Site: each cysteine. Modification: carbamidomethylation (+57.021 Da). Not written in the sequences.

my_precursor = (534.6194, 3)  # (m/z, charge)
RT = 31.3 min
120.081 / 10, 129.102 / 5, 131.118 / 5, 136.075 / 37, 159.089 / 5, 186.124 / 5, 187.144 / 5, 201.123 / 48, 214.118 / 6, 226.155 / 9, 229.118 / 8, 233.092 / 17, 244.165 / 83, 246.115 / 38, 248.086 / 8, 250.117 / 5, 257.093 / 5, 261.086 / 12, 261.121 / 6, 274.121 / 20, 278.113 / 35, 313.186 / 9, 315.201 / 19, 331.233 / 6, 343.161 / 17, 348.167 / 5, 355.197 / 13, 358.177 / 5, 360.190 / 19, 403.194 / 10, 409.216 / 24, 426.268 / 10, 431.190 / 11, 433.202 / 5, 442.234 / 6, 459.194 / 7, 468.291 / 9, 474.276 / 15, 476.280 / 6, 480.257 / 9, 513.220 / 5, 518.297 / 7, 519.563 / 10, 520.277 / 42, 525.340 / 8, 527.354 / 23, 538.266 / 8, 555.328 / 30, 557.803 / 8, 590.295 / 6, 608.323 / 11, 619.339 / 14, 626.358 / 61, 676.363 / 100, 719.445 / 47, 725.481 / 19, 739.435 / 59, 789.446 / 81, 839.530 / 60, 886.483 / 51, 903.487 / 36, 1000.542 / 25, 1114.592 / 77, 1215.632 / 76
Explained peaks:
120.081,imm F
129.102,y1-H2O
201.123,y2-NH3
274.121,b2
331.233,y3
409.216,int IASH
468.291,y4
520.277,y11-H2O++
555.328,y5
557.803,y12++
608.323,y13++
626.358,y6
739.435,y7
1000.542,y10
1114.592,y12
1215.632,y13
Candidates: {"ICITGGGGFIASHLAK": "99%"}
Modified residues: only the fixed ones
Molecular formula: C71H116N20O20S
Precursor error: -2.0 ppm
Share of listed intensity explained: 35%
Bond coverage: 9 of 15
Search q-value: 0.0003
Source protein: NAD-dependent epimerase/dehydratase domain-containing protein (PPAR00522_LOCUS17424, A0A7S0VEM3)
Likely co-fragmented peptide: DINVVLVAPK [z=2] - b2 229.118, y2 244.165, y3 315.201, b3 343.161, y5 527.354, y8 839.530

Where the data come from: The origin of the sample is Polytomella sp. SAG 198.80. Sample details: strain: SAG 198.80; material: cells; medium: HBP medium with butyrate (1 gC/L); time: exponential growth phase. Peptides were produced with trypsin as the protease. The mass spectrometer was Q Exactive HF.